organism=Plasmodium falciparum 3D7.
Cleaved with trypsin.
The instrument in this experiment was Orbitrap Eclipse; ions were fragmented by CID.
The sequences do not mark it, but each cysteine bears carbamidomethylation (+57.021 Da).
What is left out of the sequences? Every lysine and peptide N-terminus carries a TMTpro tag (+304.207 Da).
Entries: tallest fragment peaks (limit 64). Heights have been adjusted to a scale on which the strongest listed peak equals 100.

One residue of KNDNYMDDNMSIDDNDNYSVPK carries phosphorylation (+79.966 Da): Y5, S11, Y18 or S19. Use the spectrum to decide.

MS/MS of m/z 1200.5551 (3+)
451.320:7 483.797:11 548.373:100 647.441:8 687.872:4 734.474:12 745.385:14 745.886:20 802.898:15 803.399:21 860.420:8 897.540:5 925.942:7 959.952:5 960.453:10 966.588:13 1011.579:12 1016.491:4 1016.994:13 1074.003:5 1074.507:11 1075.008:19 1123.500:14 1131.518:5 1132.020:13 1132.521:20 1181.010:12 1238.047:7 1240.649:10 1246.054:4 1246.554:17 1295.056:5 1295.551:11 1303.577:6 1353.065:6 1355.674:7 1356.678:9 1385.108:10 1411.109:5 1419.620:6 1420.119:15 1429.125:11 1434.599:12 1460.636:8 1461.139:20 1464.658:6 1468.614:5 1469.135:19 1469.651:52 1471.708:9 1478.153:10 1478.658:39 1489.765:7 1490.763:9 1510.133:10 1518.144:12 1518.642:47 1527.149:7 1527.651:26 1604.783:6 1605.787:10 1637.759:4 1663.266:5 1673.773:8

The ion evidence from b7^2+ at 745.385, b8^2+ at 802.898 and b7 at 1489.765 matches a modified S11 and not a modification on Y5. Checked against y6 at 1011.579, y8 at 1240.649 and y9 at 1355.674: S11 fits, no fit for Y18. Ion evidence (y4 at 734.474, y6 at 1011.579 and y8 at 1240.649) fits S11, not S19. The peptide is KNDNYMDDNMS(+79.97)IDDNDNYSVPK; the site is S11.

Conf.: 0.99
Peak assignments: y1 (451.320) | b3^2+ (483.797) | y2 (548.373) | y3 (647.441) | b6^2+ (687.872) | y4 (734.474) | b7^2+ (745.385) | b7^2+ 13C (745.886) | b8^2+ (802.898) | b8^2+ 13C (803.399) | y5 (897.540) | b11-98^2+ (959.952) | b11-98^2+ 13C (960.453) | b3 (966.588) | y6 (1011.579) | b12-98^2+ (1016.491) | b13-98^2+ (1074.003) | b13-98^2+ 13C (1074.507) | b13-98^2+ 13C2 (1075.008) | b14-98^2+ (1131.518) | y8 (1240.649) | b16-98^2+ (1246.054) | y9 (1355.674) | y9 13C (1356.678) | b7 (1489.765) | b7 13C (1490.763) | b20-17^2+ (1518.144) | b8 (1604.783) | b8 13C (1605.787)